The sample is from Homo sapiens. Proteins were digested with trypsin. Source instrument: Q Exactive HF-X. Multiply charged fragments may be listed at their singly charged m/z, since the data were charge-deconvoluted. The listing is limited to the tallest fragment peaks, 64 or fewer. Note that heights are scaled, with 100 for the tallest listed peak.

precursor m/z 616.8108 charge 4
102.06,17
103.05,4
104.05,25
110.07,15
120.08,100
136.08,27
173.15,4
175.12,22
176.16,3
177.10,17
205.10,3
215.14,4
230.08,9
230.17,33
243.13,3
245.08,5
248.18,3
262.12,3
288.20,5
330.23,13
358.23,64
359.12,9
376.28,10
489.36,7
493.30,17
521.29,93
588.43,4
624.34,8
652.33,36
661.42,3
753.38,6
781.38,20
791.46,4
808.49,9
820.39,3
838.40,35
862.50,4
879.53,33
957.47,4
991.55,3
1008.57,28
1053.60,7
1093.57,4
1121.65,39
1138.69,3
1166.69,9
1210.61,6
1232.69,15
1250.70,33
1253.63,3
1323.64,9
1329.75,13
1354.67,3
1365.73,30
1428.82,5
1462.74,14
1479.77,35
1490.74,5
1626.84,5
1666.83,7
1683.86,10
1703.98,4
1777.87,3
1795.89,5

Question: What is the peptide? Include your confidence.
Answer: (+229.16)-QYMEGFNDELEAFK(+229.16)ER (0.99)

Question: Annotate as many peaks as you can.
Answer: 102.06 immonium E, 104.05 immonium M, 120.08 immonium F, 136.08 immonium Y, 175.12 y1, 177.10 int GF-CO, 205.10 int GF, 215.14 int EL-CO, 230.08 int ND, 230.17 cleaved tag, 243.13 int EL, 245.08 int DE, 262.12 int FN, 330.23 a1, 358.23 b1, 359.12 int NDE, 493.30 a2, 521.29 b2, 624.34 a3, 652.33 b3, 661.42 y3, 753.38 a4, 781.38 b4, 791.46 y4-NH3, 808.49 y4, 820.39 b5-H2O, 838.40 b5, 862.50 y5-NH3, 879.53 y5, 991.55 y6-NH3, 1008.57 y6, 1121.65 y7, 1232.69 y8-H2O, 1250.70 y8, 1365.73 y9, 1462.74 y10-NH3, 1479.77 y10, 1626.84 y11, 1666.83 y12-NH3, 1683.86 y12, 1795.89 y13-NH3

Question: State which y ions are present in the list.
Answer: y1, y3, y4, y5, y6, y7, y8, y9, y10, y11 and y12.

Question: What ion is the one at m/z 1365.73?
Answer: At m/z 1365.73 the ion is y9, which denotes the last 9 residues (DELEAFKER), charge 1+.